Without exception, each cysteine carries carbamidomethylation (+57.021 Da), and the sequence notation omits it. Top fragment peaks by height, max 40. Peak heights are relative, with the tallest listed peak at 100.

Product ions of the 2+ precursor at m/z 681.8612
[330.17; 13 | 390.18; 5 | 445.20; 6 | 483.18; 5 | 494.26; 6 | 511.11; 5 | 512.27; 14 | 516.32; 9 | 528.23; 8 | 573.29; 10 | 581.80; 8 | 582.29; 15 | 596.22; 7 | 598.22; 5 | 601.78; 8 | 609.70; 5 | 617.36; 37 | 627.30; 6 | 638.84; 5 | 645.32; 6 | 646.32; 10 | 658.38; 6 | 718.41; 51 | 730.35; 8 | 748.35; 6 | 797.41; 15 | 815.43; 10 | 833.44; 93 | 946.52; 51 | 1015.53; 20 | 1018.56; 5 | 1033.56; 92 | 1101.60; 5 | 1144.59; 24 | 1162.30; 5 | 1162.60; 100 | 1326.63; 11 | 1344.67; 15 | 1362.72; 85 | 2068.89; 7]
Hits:
#1 SIESLDTTEVLR (prob. 99%)
PTMs: none; Formula: C57H99N15O23; Intensity explained: 79%; Bonds covered: 7 of 11; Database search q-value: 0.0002
Assignments:
m/z 1162.60: y10
m/z 833.44: y7
m/z 1033.56: y9
m/z 1362.72: precursor
m/z 946.52: y8
m/z 718.41: y6
m/z 617.36: y5
m/z 1144.59: y10-H2O
m/z 1015.53: y9-H2O
m/z 512.27: b5-H2O
m/z 330.17: b3
m/z 815.43: y7-H2O
m/z 573.29: y10-NH3++
m/z 516.32: y4
m/z 581.80: y10++
m/z 445.20: int(ESLD)
m/z 645.32: b6
m/z 627.30: b6-H2O

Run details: In terms of species, the sample is from Phytophthora nicotianae. Conditions of this sample: material: zoospore flagella membrane fraction; time: zoospore stage; medium: V8 liquid medium, then 2% water agar for 7 days, zoospores released in water; extract: membrane-enriched (Mem-PER), SDS-PAGE gel band in-gel tryptic digest. Digestion protease: trypsin. Run on timsTOF Pro.